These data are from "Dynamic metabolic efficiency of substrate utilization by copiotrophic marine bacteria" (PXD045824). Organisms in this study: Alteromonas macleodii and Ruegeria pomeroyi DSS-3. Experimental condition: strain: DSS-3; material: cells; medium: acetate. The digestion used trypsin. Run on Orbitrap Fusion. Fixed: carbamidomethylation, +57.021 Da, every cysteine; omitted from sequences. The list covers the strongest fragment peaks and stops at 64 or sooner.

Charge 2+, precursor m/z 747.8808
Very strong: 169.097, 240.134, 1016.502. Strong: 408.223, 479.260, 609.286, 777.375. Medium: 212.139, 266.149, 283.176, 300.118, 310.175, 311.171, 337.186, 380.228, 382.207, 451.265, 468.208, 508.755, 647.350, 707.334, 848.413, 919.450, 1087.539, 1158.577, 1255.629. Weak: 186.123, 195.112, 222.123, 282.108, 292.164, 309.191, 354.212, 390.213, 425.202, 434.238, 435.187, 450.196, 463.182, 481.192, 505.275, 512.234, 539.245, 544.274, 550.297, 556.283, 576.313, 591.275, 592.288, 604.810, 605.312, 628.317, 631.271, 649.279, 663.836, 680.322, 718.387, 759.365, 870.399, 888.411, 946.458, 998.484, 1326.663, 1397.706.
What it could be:
1) PAAPAAPAAPAPSDYK, probability 99%
PTMs: none
Chemical formula: C68H103N17O21
Mass error: -2.9 ppm
Bonds covered: 14 of 15
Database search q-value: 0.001
Protein: Uncharacterized protein (SPO2231, Q5LR98)
Organism: Ruegeria pomeroyi
Order not fixed by the main ion series: Y15-K16
Explained peaks: 240.134: b3, 169.097: b2, 1016.502: y10, 777.375: y7, 609.286: y5, 479.260: b6, 408.223: b5, 1255.629: y13, 311.171: internal AAPA, 451.265: a6, 337.186: b4, 848.413: y8, 1087.539: y11, 310.175: y2, 380.228: a5, 468.208: internal PAPSD, 300.118: internal PSD, 508.755: y10++, 919.450: y9, 1158.577: y12, 266.149: internal PAP, 212.139: a3, 647.350: b8, 628.317: y13++, 680.322: y6, 591.275: y5-H2O, 463.182: internal PSDY, 718.387: b9, 759.365: y7-H2O, 222.123: b3-H2O, 998.484: y10-H2O, 309.191: a4, 1326.663: y14, 425.202: y3, 631.271: internal PAPSDY, 505.275: internal PAAPAP, 544.274: y11++, 576.313: b7, 663.836: y14++, 282.108: internal PSD-H2O, 512.234: y4, 292.164: y2-H2O, 1397.706: y15, 390.213: b5-H2O